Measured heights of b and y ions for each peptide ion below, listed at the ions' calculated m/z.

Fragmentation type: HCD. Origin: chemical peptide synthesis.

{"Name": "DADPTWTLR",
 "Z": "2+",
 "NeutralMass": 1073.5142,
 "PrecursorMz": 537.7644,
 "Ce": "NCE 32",
 "peaks": [[175.119, 9, "y1"], [187.071, 42, "b2"], [288.169, 1, "y4^2"], [288.203, 4, "y2"], [302.098, 18, "b3"], [338.692, 1, "y5^2"], [387.219, 50, "y6^2"], [389.251, 16, "y3"], [399.151, 1, "b4"], [444.732, 4, "y7^2"], [500.199, 1, "b5"], [575.330, 31, "y4"], [676.378, 28, "y5"], [773.430, 100, "y6"], [888.457, 20, "y7"], [959.495, 1, "y8"]]}

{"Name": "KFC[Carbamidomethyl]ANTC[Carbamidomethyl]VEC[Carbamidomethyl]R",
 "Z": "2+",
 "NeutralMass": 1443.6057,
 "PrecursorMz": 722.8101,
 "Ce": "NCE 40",
 "peaks": [[175.119, 42, "y1"], [276.171, 15, "b2"], [335.150, 89, "y2"], [436.201, 10, "b3"], [464.192, 25, "y3"], [507.238, 7, "b4"], [563.261, 23, "y4"], [621.281, 4, "b5"], [723.291, 64, "y5"], [824.339, 42, "y6"], [938.382, 56, "y7"], [1009.419, 61, "y8"], [1169.450, 100, "y9"], [1316.518, 48, "y10"]]}

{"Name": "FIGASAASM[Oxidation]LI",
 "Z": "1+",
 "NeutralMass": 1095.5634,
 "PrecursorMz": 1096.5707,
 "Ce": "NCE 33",
 "peaks": [[245.186, 25, "y2"], [261.160, 55, "b2"], [318.181, 100, "b3"], [392.221, 53, "y3"], [476.250, 36, "b5"], [479.253, 24, "y4"], [547.287, 51, "b6"], [550.291, 10, "y5"], [618.325, 41, "b7"], [705.357, 40, "b8"], [708.360, 12, "y7"], [852.392, 19, "b9"]]}

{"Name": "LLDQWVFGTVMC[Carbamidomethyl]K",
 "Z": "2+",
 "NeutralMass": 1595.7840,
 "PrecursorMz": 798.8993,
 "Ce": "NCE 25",
 "peaks": [[147.113, 45, "y1"], [227.175, 58, "b2"], [307.143, 22, "y2"], [342.202, 28, "b3"], [438.184, 34, "y3"], [470.261, 23, "b4"], [656.340, 27, "b5"], [695.321, 36, "y6"], [755.409, 41, "b6"], [842.390, 100, "y7"], [941.458, 69, "y8"], [1127.538, 27, "y9"], [1370.623, 30, "y11"]]}

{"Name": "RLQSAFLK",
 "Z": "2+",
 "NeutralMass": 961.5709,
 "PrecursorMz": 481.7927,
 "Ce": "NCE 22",
 "peaks": [[147.113, 56, "y1"], [260.197, 23, "y2"], [278.664, 2, "b5^2"], [352.198, 6, "b6^2"], [398.251, 2, "b3"], [407.265, 6, "y3"], [408.740, 1, "b7^2"], [556.320, 24, "b5"], [565.334, 2, "y5"], [703.389, 79, "b6"], [806.477, 1, "y7"], [816.473, 100, "b7"]]}

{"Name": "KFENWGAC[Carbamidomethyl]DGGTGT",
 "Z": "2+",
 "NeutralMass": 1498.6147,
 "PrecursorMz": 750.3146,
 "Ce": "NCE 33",
 "peaks": [[120.066, 83, "y1"], [177.087, 100, "y2"], [276.171, 43, "b2"], [278.135, 24, "y3"], [335.156, 5, "y4"], [392.178, 10, "y5"], [405.213, 88, "b3"], [417.201, 12, "b7^2"], [507.205, 4, "y6"], [519.256, 43, "b4"], [662.275, 6, "b12^2"], [667.235, 14, "y7"], [690.786, 5, "b13^2"], [705.336, 60, "b5"], [762.357, 39, "b6"], [833.394, 80, "b7"], [993.425, 28, "b8"], [1108.452, 45, "b9"], [1165.473, 14, "b10"], [1222.495, 30, "b11"], [1323.542, 7, "b12"]]}

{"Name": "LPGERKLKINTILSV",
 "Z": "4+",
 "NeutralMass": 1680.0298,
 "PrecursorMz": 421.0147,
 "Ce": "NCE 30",
 "peaks": [[118.086, 58, "y1"], [205.118, 39, "y2"], [211.144, 5, "b2"], [417.591, 18, "b11^3"], [455.286, 9, "b12^3"], [461.795, 3, "b8^2"], [518.337, 6, "b9^2"], [575.359, 8, "b10^2"], [625.883, 100, "b11^2"], [681.404, 4, "b6"], [682.425, 93, "b12^2"], [738.967, 17, "b13^2"], [794.488, 3, "b7"], [922.583, 3, "b8"], [1035.667, 2, "b9"]]}

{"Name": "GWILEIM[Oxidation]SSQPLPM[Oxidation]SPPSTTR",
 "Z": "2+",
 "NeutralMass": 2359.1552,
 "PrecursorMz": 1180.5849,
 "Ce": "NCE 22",
 "peaks": [[175.119, 3, "y1"], [599.319, 13, "b5"], [658.352, 34, "y6"], [712.403, 7, "b6"], [745.384, 7, "y7"], [859.438, 13, "b7"], [946.470, 7, "b8"], [989.472, 100, "y9"], [1002.492, 4, "y18^2"], [1033.502, 7, "b9"], [1161.561, 32, "b10"], [1199.609, 76, "y11"], [1327.667, 11, "y12"], [1371.698, 45, "b12"], [1501.732, 12, "y14"], [1648.767, 6, "y15"], [1702.818, 7, "b15"]]}

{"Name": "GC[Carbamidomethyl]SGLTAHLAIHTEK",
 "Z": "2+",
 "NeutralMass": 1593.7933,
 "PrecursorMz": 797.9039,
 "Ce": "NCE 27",
 "peaks": [[147.113, 12, "y1"], [218.059, 16, "b2"], [276.155, 21, "y2"], [305.091, 7, "b3"], [362.113, 10, "b4"], [377.203, 69, "y3"], [475.197, 20, "b5"], [514.262, 81, "y4"], [560.809, 25, "y10^2"], [576.245, 12, "b6"], [609.806, 21, "b12^2"], [617.351, 15, "y11^2"], [627.346, 32, "y5"], [645.862, 32, "y12^2"], [647.282, 21, "b7"], [660.330, 38, "b13^2"], [689.378, 87, "y13^2"], [698.383, 68, "y6"], [724.851, 82, "b14^2"], [769.393, 21, "y14^2"], [784.341, 45, "b8"], [811.467, 60, "y7"], [897.425, 47, "b9"], [948.526, 100, "y8"], [968.462, 39, "b10"], [1019.563, 72, "y9"], [1081.546, 81, "b11"], [1120.611, 97, "y10"], [1218.605, 52, "b12"], [1233.695, 13, "y11"], [1290.716, 25, "y12"], [1319.652, 15, "b13"], [1377.749, 23, "y13"]]}